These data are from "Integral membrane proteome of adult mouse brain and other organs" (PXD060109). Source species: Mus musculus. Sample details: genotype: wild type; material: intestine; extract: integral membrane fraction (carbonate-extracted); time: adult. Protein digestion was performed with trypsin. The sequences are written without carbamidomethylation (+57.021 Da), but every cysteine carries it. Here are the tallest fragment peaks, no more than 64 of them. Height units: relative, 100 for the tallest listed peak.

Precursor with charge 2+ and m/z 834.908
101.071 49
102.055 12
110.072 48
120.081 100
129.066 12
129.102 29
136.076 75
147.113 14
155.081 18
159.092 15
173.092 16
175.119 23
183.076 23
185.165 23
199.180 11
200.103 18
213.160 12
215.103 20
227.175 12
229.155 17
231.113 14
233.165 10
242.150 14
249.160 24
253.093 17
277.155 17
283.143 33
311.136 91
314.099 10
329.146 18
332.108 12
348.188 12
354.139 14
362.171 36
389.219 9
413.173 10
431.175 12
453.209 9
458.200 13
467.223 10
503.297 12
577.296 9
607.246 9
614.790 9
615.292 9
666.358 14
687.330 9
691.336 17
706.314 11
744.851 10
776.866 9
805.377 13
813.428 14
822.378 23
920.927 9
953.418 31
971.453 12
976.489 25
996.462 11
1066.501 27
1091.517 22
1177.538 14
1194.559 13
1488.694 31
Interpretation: VDFLQLMMNTQNSK - 0.99
PTMs: none
Formula: C71H117N19O23S2
Theoretical neutral mass: 1667.8011 Da
Matched intensity: 33%
Bond coverage: 10 of 13
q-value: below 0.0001
Ions assigned: Imm-Q (101.07) | Imm-F (120.08) | y1-18 (129.10) | y1 (147.11) | b2 (215.10) | y3 (348.19) | b3 (362.17) | internal-FLQ (389.22) | internal-NTQN (458.20) | y5 (577.30) | y6 (691.34) | y13-17(2+) (776.87) | y7 (822.38) | y8 (953.42) | y9 (1066.50) | y10-17 (1177.54) | y10 (1194.56)